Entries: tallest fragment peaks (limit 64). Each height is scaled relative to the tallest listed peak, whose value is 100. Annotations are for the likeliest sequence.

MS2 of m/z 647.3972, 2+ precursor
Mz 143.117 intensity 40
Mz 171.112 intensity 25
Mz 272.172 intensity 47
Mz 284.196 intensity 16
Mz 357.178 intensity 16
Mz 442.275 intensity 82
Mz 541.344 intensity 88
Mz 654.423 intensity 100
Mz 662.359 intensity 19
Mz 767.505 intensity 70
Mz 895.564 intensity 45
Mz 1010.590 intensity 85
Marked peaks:
mz,ion
272.172,y2 +PR
442.275,y4 +GL
541.344,y5 +V
654.423,y6 +I
767.505,y7 +L
895.564,y8 +Q
1010.590,y9 +D
171.112,b2 +GL
284.196,b3 +L
143.117,a2
357.178,LDQ internal
Candidate peptides:
#1 GLLDQLIVGLPR, 0.99
Mods: none
Elemental formula: C59H104N16O16
Theoretical neutral mass: 1292.7816 Da
Precursor mass error: -1.4 ppm
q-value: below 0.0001
Protein: Uncharacterized protein (CHLRE_16g665200v5, A8JF88)
Residues: 410-421
Taxon: Chlamydomonas reinhardtii
Measured neutral mass: 1292.780 Da
Stretches of unproven order: G1-L2, G9-L10, P11-R12

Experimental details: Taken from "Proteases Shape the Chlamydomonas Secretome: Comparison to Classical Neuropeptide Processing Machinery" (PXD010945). The sample was taken from Chlamydomonas reinhardtii. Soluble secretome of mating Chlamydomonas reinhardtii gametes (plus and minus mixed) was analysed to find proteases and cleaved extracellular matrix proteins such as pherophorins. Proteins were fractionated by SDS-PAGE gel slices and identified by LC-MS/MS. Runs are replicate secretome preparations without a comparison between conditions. Enzyme used for proteolysis: trypsin. Spectrometer: Orbitrap Fusion.